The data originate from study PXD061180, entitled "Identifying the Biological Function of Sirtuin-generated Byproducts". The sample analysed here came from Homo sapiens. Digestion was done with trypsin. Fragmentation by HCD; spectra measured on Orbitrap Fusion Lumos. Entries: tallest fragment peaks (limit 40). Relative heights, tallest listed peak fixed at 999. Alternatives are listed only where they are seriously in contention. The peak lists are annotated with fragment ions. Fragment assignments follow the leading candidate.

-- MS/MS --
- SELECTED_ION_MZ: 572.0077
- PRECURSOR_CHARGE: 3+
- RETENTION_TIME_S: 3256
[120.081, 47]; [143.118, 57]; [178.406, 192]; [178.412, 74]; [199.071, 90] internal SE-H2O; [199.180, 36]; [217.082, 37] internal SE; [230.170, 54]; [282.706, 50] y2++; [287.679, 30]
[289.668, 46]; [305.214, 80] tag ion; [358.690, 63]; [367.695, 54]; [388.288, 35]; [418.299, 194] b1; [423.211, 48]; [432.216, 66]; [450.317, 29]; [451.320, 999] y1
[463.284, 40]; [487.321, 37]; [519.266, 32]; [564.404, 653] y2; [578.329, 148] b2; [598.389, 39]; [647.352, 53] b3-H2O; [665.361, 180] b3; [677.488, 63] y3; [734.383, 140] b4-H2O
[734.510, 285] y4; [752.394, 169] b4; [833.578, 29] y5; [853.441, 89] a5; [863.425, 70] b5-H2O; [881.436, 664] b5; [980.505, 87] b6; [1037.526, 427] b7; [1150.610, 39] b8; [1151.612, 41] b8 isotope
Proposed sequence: [TMTpro]-LC[Carbamidomethyl]SSEVGLLK[TMTpro]
Estimated confidence: 99%
Runners-up: n/a
Elemental formula: C63[13C]14H134N14[15N]4O22S
Monoisotopic mass: 1712.9992 Da
Intensity explained: 82%
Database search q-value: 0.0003
From protein: Transmembrane protein 45A (TMEM45A, Q9NWC5)
Residues: 254-263
Organism: Homo sapiens
Precursor neutral mass: 1713.001 Da
Order not fixed by the main ion series: none